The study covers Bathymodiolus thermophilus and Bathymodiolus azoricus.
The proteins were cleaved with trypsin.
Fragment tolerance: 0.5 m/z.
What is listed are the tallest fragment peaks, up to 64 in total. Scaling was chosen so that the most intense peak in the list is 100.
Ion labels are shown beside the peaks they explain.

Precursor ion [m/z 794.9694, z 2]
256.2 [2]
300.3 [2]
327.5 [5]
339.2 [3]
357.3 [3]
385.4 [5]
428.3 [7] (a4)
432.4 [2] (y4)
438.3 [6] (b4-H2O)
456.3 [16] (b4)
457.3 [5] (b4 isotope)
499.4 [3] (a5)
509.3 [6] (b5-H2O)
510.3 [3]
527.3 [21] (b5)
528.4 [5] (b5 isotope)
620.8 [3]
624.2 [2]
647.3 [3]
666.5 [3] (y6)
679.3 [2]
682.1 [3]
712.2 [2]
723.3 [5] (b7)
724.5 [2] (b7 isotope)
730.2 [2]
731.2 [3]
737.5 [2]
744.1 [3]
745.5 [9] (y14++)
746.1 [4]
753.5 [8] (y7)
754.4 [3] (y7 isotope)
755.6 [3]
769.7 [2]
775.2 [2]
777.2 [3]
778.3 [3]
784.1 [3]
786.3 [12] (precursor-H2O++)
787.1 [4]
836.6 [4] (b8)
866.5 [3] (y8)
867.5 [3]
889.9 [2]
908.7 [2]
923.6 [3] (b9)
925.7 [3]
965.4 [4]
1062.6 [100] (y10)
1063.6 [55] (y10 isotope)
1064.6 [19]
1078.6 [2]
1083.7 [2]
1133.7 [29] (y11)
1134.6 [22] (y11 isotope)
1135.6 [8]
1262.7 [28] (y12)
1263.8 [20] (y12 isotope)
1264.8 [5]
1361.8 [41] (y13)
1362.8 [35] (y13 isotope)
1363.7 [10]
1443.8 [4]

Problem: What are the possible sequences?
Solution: VKVEAPVLSYATALK
Confidence in the match: 0.99

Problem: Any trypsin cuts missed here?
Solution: The chain stayed uncut after K2, which makes 1.

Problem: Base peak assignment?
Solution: m/z 1062.6 is identified as y10, representing the last 10 residues (PVLSYATALK), charge 1+.